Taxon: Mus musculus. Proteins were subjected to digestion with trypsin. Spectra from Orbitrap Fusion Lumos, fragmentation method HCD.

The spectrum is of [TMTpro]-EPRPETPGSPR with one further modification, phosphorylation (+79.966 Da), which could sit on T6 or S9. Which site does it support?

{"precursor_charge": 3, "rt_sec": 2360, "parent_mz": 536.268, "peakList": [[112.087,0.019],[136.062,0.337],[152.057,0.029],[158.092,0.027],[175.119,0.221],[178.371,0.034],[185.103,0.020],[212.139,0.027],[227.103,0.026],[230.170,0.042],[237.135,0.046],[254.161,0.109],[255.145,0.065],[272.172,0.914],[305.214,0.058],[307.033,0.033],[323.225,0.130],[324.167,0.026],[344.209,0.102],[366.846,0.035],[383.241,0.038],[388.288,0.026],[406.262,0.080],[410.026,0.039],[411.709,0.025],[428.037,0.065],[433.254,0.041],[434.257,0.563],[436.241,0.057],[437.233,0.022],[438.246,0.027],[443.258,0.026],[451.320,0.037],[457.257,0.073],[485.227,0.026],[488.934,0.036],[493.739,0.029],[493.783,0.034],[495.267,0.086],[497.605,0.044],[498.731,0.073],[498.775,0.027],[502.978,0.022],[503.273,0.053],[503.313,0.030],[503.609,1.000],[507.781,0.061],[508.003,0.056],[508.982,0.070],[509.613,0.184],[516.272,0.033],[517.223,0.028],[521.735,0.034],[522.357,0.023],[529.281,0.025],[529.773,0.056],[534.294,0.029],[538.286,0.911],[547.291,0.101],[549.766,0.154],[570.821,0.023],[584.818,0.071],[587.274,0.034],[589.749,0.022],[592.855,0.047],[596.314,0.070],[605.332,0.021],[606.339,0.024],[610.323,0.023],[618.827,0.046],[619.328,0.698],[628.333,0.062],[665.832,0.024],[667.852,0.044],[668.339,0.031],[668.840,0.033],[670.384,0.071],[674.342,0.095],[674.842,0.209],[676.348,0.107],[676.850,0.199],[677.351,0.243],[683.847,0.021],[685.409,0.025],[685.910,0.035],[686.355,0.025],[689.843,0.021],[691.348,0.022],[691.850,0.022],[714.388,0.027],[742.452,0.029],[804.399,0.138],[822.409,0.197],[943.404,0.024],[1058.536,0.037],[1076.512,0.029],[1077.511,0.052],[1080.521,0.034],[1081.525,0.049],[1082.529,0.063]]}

The position is S9, as in [TMTpro]-EPRPETPGS[Phospho]PR. Ion evidence (b6(2+) at 507.781 and b8(2+) at 584.818) fits S9, not T6.

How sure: secure, 98%
Assigned peaks: precursor-H3PO4(3+) = 503.609; y2 = 272.172; y10-H3PO4(2+) = 538.286; b9-H3PO4(2+) = 619.328; b1 = 434.257; y1 = 175.119; y8-H3PO4 = 822.409; y2-H2O = 254.161; b3(2+) = 344.209; y5-H3PO4 = 495.267; a1 = 406.262; b5(2+) = 457.257; b3-NH3 = 670.384; b8(2+) = 584.818; y6-H3PO4 = 596.314; y2-NH3 = 255.145; b6(2+) = 507.781; cleaved tag = 305.214; b10-H3PO4(2+) = 667.852; y10(2+) = 587.274; a2 = 503.313; y1-NH3 = 158.092; b6-H2O(2+) = 498.775; int PE = 227.103; y8-H3PO4(2+) = 411.709; imm(R-NH3) = 112.087